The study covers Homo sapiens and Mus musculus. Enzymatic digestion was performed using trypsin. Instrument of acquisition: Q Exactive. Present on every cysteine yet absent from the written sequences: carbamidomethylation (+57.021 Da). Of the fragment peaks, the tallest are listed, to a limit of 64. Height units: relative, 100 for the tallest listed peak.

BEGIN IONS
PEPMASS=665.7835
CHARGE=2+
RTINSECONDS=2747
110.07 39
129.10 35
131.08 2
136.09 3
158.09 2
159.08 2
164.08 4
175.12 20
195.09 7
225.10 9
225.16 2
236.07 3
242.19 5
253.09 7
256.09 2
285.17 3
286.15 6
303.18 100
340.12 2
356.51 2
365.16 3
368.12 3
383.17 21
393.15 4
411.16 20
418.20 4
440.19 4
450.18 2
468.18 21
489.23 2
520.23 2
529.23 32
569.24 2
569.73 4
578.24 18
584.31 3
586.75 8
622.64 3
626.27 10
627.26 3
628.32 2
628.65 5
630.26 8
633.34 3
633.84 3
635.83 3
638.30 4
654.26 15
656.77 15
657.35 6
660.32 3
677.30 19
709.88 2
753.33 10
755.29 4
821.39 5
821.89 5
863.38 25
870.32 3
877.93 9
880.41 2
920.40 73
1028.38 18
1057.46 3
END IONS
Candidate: ASDHGWVCDQR (high, 99%)
Formula: C54H79N19O19S; Precursor error: +0.3 ppm; Explained intensity: 77%; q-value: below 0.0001; Protein: rRNA methyltransferase 3, mitochondrial (MRM3, Q9HC36); Position in protein: 302-312; Protein's organism: Homo sapiens; Residues whose order the peaks leave open: none
What each peak is: imm H 110.07 | a2 131.08 | y1-17 158.09 | b2 159.08 | y1 175.12 | internal HG 195.09 | internal DH-28 225.10 | internal DH 253.09 | b3-18 256.09 | y2-18 285.17 | y2-17 286.15 | y2 303.18 | internal SDH 340.12 | a4 383.17 | b4-18 393.15 | b4 411.16 | y3 418.20 | a5 440.19 | b5 468.18 | y8-18^2 520.23 | y8^2 529.23 | y4 578.24 | y9^2 586.75 | a6 626.27 | y10^2 630.26 | b6 654.26 | y5 677.30 | b7 753.33 | y6 863.38 | y7 920.40 | b9 1028.38 | y8 1057.46